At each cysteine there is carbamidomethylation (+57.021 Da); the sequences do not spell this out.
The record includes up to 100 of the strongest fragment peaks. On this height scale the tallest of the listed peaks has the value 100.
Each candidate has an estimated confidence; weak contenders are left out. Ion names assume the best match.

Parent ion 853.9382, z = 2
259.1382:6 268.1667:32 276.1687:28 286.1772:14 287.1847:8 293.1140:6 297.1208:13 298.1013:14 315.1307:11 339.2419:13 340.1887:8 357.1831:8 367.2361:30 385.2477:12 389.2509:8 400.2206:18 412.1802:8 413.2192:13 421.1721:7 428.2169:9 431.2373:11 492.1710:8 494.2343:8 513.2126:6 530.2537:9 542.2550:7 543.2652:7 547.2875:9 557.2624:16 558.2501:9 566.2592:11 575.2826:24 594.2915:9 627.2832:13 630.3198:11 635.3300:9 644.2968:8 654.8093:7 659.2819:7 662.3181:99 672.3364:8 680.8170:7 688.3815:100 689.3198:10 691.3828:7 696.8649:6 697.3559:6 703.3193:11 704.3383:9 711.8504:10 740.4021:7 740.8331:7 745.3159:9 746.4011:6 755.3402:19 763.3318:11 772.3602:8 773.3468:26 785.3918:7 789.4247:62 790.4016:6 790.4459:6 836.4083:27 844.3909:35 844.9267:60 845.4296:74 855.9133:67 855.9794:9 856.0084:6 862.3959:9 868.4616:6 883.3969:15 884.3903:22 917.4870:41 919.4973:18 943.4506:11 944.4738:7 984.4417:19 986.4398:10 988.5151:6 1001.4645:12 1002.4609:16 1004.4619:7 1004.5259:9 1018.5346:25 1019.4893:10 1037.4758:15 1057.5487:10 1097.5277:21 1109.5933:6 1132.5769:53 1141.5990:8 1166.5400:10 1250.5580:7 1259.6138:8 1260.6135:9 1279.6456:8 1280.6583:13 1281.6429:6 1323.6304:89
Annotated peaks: 276.1687 (y2 +TR), 389.2509 (y3 +I), 688.3815 (y6 +PMA), 789.4247 (y7 +T), 917.4870 (y8 +Q), 1018.5346 (y9 +T), 1132.5769 (y10 +N), 1279.6456 (y11 +F), 696.8649 (y12^2+ +L), 315.1307 (b3 +QAD), 428.2169 (b4 +L), 575.2826 (b5 +F), 689.3198 (b6 +N), 1019.4893 (b9 +TQT), 259.1382 (y2-NH3), 297.1208 (b3-H2O), 298.1013 (b3-NH3), 558.2501 (b5-NH3), 772.3602 (b7-H2O), 773.3468 (b7-NH3), 1001.4645 (b9-H2O), 1002.4609 (b9-NH3), 400.2206 (a4), 547.2875 (a5), 844.9267 (p-H2O^2+), 268.1667 (int AIT-H2O), 286.1772 (int AIT), 413.2192 (int PMAI), 845.4296 (p-H2O^2+ isotope)
Rank 1: QADLFNTQTPMAITR [confident]
Modified residues: none
Calculated monoisotopic mass: 1705.8458 Da
Precursor mass error: +9.4 ppm
Explained intensity: 42%
Backbone bonds with an ion: 9 of 14
Stretches of unproven order: Q1-D3, P10-A12, T14-R15

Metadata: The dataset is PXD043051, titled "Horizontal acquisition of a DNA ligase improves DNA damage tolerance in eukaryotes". The sample analysed here came from Adineta vaga. Experimental condition: material: whole animal soluble protein extract. Digestion: trypsin. Instrument for these spectra: timsTOF Pro.